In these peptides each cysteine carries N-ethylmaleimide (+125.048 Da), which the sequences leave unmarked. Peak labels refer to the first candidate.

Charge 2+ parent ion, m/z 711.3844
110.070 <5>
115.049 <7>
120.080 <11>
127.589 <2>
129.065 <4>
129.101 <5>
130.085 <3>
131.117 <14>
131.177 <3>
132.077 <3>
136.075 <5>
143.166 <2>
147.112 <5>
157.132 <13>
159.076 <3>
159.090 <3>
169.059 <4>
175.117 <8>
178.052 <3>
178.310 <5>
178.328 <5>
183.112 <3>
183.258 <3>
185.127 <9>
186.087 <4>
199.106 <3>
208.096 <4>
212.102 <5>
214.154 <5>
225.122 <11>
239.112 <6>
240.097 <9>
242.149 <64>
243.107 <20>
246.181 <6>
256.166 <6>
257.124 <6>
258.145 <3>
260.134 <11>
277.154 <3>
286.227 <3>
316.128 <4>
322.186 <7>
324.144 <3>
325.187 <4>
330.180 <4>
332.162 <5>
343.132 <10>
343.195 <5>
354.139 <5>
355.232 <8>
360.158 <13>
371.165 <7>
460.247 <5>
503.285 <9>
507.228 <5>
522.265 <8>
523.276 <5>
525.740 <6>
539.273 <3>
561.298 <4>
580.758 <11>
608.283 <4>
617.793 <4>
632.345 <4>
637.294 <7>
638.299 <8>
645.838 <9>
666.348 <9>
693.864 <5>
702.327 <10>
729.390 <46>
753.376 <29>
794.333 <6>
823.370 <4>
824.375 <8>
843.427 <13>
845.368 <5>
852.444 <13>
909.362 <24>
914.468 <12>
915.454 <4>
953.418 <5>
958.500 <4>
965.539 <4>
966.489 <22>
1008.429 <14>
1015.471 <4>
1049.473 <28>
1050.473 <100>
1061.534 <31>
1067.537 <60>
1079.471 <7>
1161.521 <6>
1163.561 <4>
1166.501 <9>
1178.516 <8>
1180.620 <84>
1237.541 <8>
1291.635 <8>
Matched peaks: y1 at 147.112, y2 at 246.181, y5 at 503.285, y6 at 666.348, y7 at 753.376, y8 at 852.444, y9 at 966.489, y10 at 1067.537, y11 at 1180.620, b2 at 242.149, b3 at 355.232, y1-H2O at 129.101, y1-NH3 at 130.085, y12-NH3 at 1291.635, y12-H2O++ at 645.838, b2-NH3 at 225.122, b9-H2O at 958.500, a2 at 214.154, int(QIT-H2O) at 325.187, int(QIT) at 343.195, Imm-Y at 136.075
Peptide candidates:
* IQITNVSYGAEVK, probability 99%
Modified residues: none
Elemental formula: C63H104N16O21
Precursor error: -1.4 ppm
Share of listed intensity explained: 35%
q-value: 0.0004
Measured neutral mass: 1420.754 Da

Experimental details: The study covers Yarrowia lipolytica and Rhodotorula toruloides. Sample conditions: strain: IFO0880; material: cells; method: label-free data-dependent acquisition, Orbitrap Fusion Lumos. Enzyme used for proteolysis: trypsin. Spectra were acquired by HCD fragmentation.